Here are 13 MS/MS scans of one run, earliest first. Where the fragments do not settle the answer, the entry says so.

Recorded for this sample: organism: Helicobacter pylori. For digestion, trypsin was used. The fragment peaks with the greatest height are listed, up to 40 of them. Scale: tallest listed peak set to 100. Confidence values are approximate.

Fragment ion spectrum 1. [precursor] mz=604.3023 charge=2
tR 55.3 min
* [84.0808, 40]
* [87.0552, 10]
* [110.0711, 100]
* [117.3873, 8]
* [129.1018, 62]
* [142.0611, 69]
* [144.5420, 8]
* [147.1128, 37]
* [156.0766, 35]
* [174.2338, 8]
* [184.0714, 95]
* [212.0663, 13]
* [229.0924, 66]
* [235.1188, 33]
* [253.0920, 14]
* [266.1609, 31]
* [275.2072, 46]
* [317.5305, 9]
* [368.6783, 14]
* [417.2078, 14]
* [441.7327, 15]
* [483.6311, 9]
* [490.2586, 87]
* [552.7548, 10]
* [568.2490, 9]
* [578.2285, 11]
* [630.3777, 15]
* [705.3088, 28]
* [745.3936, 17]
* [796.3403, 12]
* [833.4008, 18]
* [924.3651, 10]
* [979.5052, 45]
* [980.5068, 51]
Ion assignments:
- y1, 147.11
- y2, 275.21
- y5, 630.38
- y6, 745.39
- y7++, 441.73
- y8, 979.51
- y8++, 490.26
- b2, 229.09
- b5, 578.23
- b7, 796.34
- y1-H2O, 129.10
- b2-NH3, 212.07
- a1, 87.06
- int. PH, 235.12
- int. HD, 253.09
- int. HK, 266.16
- int. PHDFA, 568.25
- int. PHDFAH, 705.31
- Imm-K-NH3, 84.08
- Imm-H, 110.07
- y8 iso1, 980.51
Best candidate: (cam)-GNPHDFAHKK (65%); else none of these (35%)
Neutral mass: 1206.590 Da

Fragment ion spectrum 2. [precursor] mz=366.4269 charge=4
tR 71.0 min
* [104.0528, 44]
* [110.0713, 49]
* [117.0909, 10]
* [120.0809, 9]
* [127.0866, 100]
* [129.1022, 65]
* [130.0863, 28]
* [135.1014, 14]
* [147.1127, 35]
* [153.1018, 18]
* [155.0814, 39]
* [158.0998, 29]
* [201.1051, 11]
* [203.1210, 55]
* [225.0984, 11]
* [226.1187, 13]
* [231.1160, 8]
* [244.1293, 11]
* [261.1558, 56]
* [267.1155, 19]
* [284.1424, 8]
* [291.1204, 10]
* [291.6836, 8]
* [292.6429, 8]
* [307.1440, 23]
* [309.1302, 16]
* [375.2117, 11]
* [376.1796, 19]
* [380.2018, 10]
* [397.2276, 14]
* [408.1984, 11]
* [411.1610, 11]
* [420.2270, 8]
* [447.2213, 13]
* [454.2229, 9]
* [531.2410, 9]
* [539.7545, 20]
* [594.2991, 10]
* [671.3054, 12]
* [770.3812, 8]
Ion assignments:
- y1, 147.11
- y2, 261.16
- y3, 376.18
- y4, 447.22
- y5++, 292.64
- y6, 671.31
- y7, 770.38
- y8++, 454.22
- y10++, 539.75
- b2, 155.08
- y1-H2O, 129.10
- y1-NH3, 130.09
- y2-NH3, 244.13
- y10-NH3++, 531.24
- a2, 127.09
- int. MV-CO, 203.12
- int. SH, 225.10
- int. MV, 231.12
- int. GNH, 309.13
- int. VGNH, 408.20
- int. SHAN(deam), 411.16
- Imm-M, 104.05
- Imm-H, 110.07
Best candidate: GPMVGNHVSHAN(deam)NK (95%)
Chemical formula: C60H95N21O20S
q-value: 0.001
Source protein: Large ribosomal subunit protein bL28 (rpmB, A0A086RV70)
Neutral mass: 1461.678 Da

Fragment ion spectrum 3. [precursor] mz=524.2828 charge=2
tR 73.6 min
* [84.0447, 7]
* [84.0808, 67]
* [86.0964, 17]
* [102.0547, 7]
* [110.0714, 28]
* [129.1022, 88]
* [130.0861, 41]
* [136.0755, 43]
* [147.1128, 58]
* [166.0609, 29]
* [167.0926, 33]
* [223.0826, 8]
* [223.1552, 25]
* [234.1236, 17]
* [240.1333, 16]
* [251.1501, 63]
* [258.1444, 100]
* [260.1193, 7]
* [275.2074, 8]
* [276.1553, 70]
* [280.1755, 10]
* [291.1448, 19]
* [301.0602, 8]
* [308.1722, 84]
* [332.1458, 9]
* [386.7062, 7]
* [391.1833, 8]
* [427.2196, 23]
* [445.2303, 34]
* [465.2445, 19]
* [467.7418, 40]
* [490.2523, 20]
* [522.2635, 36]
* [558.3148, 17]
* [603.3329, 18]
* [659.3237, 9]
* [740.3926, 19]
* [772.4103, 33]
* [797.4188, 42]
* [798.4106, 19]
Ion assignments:
- y1, 147.11
- y2, 276.16
- y3, 391.18
- y4, 490.25
- y5, 603.33
- y6, 797.42
- y7++, 467.74
- b2, 251.15
- b3, 445.23
- b4, 558.31
- b6, 772.41
- b6++, 386.71
- y1-H2O, 129.10
- y1-NH3, 130.09
- y2-H2O, 258.14
- b3-H2O, 427.22
- a2, 223.16
- int. H(cam)L-CO, 280.18
- int. H(cam)L, 308.17
- int. HH(cam), 332.15
- int. H(cam)LVD, 522.26
- Imm-E-H2O, 84.04
- Imm-K-NH3, 84.08
- Imm-L/I, 86.10
- Imm-E, 102.05
- Imm-H, 110.07
Best candidate: LHH(cam)LVDEK (45%); else LH(cam)HLVDEK (30%); else none of these (25%)
The site of the modification is ambiguous.
Neutral mass: 1046.551 Da

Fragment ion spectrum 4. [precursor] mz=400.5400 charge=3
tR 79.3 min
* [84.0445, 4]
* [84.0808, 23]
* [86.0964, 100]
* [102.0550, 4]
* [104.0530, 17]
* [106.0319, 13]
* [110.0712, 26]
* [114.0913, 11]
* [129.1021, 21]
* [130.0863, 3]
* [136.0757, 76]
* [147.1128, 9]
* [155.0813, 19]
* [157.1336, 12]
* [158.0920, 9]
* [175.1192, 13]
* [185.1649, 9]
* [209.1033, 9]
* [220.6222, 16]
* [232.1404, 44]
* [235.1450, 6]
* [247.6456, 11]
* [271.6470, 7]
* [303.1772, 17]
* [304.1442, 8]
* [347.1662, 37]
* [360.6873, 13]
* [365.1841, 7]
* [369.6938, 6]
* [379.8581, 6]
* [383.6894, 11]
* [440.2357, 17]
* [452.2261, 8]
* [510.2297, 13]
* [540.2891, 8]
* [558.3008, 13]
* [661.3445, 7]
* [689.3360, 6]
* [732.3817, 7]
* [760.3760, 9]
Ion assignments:
- y1, 175.12
- y2, 232.14
- y3, 303.18
- y4, 440.24
- y4++, 220.62
- b5, 558.30
- b6, 689.34
- b7, 760.38
- y1-NH3, 158.09
- b5-H2O, 540.29
- a6, 661.34
- a7, 732.38
- int. AH, 209.10
- Imm-L/I, 86.10
- Imm-M, 104.05
- Imm-H, 110.07
Best candidate: (cam)-RGSISMAHAGR (35%); else (cam)-RGSLSMAHAGR (35%); else none of these (30%)
I/L variants: identical fragment masses.
Neutral mass: 1198.598 Da

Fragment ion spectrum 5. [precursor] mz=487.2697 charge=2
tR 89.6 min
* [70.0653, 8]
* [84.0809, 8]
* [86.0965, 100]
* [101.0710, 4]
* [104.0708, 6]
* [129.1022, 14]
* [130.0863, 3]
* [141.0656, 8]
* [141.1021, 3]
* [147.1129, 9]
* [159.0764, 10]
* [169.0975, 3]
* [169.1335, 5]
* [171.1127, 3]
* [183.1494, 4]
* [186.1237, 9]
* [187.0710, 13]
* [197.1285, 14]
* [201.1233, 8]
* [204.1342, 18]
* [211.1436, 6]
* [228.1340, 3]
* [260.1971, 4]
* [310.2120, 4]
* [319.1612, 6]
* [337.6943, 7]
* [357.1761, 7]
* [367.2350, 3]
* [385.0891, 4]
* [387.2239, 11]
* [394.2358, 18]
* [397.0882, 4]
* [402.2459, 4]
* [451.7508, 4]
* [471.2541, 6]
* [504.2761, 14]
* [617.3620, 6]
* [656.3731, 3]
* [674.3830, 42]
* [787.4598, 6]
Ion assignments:
- y1, 147.11
- y2, 204.13
- y3, 319.16
- y4, 504.28
- y5, 617.36
- y6, 674.38
- y6++, 337.69
- y7, 787.46
- y7++, 394.24
- y8++, 451.75
- b2, 187.07
- b4, 357.18
- y1-H2O, 129.10
- y1-NH3, 130.09
- y2-H2O, 186.12
- y6-H2O, 656.37
- a2, 159.08
- int. IG, 171.11
- int. GIK(cam)D, 471.25
- Imm-K-NH3, 84.08
- Imm-L/I, 86.10
Best candidate: ADIGIK(cam)DGK (75%); else none of these (25%)
Neutral mass: 972.525 Da

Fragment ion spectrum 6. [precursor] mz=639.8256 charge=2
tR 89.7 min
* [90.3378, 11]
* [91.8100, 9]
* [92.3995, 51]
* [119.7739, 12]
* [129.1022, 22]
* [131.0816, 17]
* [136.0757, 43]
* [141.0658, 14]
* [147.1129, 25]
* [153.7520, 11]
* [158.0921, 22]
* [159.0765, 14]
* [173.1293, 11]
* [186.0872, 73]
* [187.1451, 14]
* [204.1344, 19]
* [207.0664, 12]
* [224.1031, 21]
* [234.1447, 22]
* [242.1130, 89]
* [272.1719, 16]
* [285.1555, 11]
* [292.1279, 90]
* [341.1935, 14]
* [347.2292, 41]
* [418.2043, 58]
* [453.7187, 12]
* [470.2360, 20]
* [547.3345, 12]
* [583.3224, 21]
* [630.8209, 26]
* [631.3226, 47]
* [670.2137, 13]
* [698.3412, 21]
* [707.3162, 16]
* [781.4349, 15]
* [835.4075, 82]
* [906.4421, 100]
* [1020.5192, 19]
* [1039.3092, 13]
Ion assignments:
- y1, 147.11
- y2, 341.19
- y3, 470.24
- y4, 583.32
- y5, 698.34
- y6, 835.41
- y6++, 418.20
- y7, 906.44
- b2, 159.08
- y1-H2O, 129.10
- b2-H2O, 141.07
- b3-H2O, 242.11
- a2, 131.08
- p-H2O++, 630.82
Best candidate: GTTIAHDIEH(cam)K (75%); else none of these (25%)
Neutral mass: 1277.637 Da

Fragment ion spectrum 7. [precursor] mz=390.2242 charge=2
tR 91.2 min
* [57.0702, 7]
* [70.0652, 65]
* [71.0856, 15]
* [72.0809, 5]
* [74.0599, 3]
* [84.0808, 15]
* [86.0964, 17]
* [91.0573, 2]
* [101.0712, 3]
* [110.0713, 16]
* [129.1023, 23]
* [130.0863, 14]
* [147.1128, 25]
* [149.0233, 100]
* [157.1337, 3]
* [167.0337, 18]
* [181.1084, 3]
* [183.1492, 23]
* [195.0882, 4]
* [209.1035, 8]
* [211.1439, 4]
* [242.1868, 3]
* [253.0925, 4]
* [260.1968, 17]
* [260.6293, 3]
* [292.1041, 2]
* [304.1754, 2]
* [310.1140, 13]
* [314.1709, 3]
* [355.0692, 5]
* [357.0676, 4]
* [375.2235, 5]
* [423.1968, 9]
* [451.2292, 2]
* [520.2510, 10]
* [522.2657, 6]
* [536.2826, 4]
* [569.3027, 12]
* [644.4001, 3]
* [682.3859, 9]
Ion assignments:
- y1, 147.11
- y2, 260.20
- y3, 375.22
- y5, 569.30
- y6, 682.39
- b2, 211.14
- b5, 520.25
- b5++, 260.63
- y1-H2O, 129.10
- y1-NH3, 130.09
- y2-H2O, 242.19
- a2, 183.15
- int. GH, 195.09
- int. HD, 253.09
- int. GHD, 310.11
- int. LGHD, 423.20
- Imm-P, 70.07
- Imm-K-NH3, 84.08
- Imm-L/I, 86.10
- Imm-H, 110.07
Best candidate: PLGHDLK (98%)
Chemical formula: C35H58N10O10
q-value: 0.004
Source protein: Glucose-6-phosphate 1-dehydrogenase (zwf, P56110)
Neutral mass: 778.434 Da

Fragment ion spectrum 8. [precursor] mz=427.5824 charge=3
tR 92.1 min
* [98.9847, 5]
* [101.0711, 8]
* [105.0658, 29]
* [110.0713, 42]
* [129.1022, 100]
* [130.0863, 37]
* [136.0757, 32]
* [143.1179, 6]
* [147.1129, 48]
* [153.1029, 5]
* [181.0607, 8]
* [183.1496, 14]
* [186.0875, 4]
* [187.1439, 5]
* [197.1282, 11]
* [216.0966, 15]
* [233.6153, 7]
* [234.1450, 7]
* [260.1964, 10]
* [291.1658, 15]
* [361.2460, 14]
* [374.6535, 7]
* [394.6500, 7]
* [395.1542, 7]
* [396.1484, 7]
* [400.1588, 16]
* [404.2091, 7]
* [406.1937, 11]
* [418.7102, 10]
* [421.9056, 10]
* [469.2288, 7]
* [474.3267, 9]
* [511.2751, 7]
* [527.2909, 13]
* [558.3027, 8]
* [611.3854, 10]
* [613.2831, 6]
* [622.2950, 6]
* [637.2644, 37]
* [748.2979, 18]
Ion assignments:
- y1, 147.11
- y2, 260.20
- y3, 361.25
- y4, 474.33
- y5, 611.39
- y9++, 527.29
- b7++, 404.21
- b9++, 511.28
- y1-H2O, 129.10
- y1-NH3, 130.09
- p-NH3+++, 421.91
- Imm-Q, 101.07
- Imm-H, 110.07
Best candidate: KVANEQHITLK (75%); else none of these (25%)
Neutral mass: 1279.725 Da

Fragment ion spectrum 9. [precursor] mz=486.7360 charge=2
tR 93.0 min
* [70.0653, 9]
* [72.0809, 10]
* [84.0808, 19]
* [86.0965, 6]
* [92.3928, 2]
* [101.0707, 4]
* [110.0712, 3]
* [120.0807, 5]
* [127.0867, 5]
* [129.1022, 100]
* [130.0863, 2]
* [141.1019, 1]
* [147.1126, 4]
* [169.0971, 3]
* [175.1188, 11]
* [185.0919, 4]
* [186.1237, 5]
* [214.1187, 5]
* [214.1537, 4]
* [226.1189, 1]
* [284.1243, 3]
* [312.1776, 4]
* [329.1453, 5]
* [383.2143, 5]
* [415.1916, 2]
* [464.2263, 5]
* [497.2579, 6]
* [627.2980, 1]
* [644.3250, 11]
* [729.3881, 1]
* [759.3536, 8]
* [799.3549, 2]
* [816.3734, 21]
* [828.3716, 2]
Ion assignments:
- y1, 175.12
- y2, 312.18
- y3, 383.21
- y4, 497.26
- y5, 644.33
- y6, 759.35
- y7, 816.37
- b2, 214.12
- b3, 329.15
- y5-NH3, 627.30
- y7-NH3, 799.35
- a1, 129.10
- a2, 186.12
- Imm-V, 72.08
- Imm-H, 110.07
- Imm-F, 120.08
Best candidate: (cam)-VGDFNAHR (85%); else none of these (15%)
Chemical formula: C41H61N15O13
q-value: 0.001
Source protein: Large ribosomal subunit protein bL17 (rplQ, P56042)
Neutral mass: 971.457 Da

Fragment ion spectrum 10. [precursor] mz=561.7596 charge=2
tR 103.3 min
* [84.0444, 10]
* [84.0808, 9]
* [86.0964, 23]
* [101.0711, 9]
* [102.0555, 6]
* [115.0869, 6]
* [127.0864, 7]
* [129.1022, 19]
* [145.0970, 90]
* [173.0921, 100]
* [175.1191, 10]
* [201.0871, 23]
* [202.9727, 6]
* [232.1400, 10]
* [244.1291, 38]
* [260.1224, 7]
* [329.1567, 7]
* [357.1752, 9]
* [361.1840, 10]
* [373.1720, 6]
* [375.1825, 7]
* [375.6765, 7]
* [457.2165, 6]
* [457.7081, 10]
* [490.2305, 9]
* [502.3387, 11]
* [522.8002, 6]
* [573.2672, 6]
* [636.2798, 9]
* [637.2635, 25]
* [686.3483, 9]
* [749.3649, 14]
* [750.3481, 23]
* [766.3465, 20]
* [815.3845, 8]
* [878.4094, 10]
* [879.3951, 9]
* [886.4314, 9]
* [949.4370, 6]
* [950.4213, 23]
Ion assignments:
- y1, 175.12
- y2, 232.14
- y3, 361.18
- y4, 490.23
- y5, 637.26
- y6, 750.35
- y6++, 375.68
- y7, 879.40
- y8, 950.42
- b2, 173.09
- b3, 244.13
- b4, 373.17
- y5-CH4SO, 573.27
- y6-CH4SO, 686.35
- y7-CH4SO, 815.38
- y8-CH4SO, 886.43
- a2, 145.10
- int. AE, 201.09
- Imm-E-H2O, 84.04
- Imm-L/I, 86.10
- Imm-E, 102.06
Best candidate: TAAELM(ox)Q(deam)EGR (99%)
Chemical formula: C44H75N13O19S
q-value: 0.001
Source protein: Urease subunit alpha (ureA, P14916)
Neutral mass: 1121.505 Da

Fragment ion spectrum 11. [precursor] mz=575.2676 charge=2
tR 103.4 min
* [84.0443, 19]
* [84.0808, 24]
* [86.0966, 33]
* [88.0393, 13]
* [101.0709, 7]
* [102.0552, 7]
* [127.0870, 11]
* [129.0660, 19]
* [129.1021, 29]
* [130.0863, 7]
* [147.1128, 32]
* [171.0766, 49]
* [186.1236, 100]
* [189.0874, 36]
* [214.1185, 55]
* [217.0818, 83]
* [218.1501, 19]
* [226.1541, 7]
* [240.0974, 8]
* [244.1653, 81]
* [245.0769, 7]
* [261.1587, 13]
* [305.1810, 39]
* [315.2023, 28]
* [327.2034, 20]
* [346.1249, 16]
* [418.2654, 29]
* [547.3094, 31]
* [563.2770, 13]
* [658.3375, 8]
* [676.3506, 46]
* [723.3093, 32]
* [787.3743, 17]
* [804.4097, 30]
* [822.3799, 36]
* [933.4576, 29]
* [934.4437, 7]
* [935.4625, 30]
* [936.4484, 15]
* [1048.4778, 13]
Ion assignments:
- y1, 147.11
- y2, 218.15
- y3, 305.18
- y4, 418.27
- y5, 547.31
- y6, 676.35
- y7, 804.41
- y8, 933.46
- y9, 1048.48
- b2, 217.08
- b3, 346.12
- y1-H2O, 129.10
- y1-NH3, 130.09
- y6-H2O, 658.34
- a2, 189.09
- int. DE, 245.08
- Imm-E-H2O, 84.04
- Imm-K-NH3, 84.08
- Imm-L/I, 86.10
- Imm-D, 88.04
- Imm-Q, 101.07
- Imm-E, 102.06
Best candidate: TDEQEELSAK (99%)
Chemical formula: C46H76N12O22
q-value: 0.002
Source protein: Thioredoxin (trxA, P66928)
Neutral mass: 1148.521 Da
Termini: one end was not made by the enzyme

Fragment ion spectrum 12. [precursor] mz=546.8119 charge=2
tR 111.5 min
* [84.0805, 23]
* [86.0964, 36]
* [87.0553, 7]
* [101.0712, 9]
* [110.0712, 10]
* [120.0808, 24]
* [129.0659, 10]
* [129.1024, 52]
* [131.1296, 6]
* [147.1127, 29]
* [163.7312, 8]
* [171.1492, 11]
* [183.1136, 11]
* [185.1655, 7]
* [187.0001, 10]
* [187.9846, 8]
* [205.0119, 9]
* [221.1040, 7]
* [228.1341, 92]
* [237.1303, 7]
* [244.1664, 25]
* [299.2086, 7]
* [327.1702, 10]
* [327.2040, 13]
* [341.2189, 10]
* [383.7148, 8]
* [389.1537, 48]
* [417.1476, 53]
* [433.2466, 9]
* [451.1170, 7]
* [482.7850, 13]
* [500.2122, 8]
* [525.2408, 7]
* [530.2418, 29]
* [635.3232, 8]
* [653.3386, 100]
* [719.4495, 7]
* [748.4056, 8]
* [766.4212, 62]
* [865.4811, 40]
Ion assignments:
- y1, 147.11
- y6, 653.34
- y6++, 327.17
- y7, 766.42
- y7++, 383.71
- y8, 865.48
- y8++, 433.25
- y9++, 482.79
- b2, 129.07
- b3, 228.13
- b4, 327.20
- y1-H2O, 129.10
- y6-H2O, 635.32
- y7-H2O, 748.41
- a2, 101.07
- a4, 299.21
- Imm-K-NH3, 84.08
- Imm-L/I, 86.10
- Imm-H, 110.07
Best candidate: GAVVLPH(cam)GTGK (70%); else none of these (30%)
Neutral mass: 1091.609 Da

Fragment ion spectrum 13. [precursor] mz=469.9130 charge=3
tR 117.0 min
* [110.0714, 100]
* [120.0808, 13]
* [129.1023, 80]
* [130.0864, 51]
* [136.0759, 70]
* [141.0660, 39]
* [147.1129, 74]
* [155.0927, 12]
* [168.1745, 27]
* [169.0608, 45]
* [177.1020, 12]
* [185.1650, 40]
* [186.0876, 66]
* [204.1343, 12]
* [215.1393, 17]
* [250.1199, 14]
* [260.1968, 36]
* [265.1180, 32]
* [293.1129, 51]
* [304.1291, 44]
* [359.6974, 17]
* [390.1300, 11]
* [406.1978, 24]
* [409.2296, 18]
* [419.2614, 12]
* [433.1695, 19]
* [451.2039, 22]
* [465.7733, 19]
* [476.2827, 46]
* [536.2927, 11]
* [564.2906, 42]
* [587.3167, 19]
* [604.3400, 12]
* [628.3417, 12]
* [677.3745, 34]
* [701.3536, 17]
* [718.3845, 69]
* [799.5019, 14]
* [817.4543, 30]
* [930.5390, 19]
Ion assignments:
- y1, 147.11
- y3, 419.26
- y4, 476.28
- y5, 604.34
- y6, 718.38
- y6++, 359.70
- y7, 817.45
- y7++, 409.23
- y8, 930.54
- y8++, 465.77
- b2, 186.09
- y1-H2O, 129.10
- y1-NH3, 130.09
- y5-NH3, 587.32
- y6-NH3, 701.35
- b2-NH3, 169.06
- int. YE-CO, 265.12
- int. YE, 293.11
- int. YEL, 406.20
- Imm-Y, 136.08
Best candidate: ANYELVNQGSK(cam)K (75%); else none of these (25%)
Neutral mass: 1406.717 Da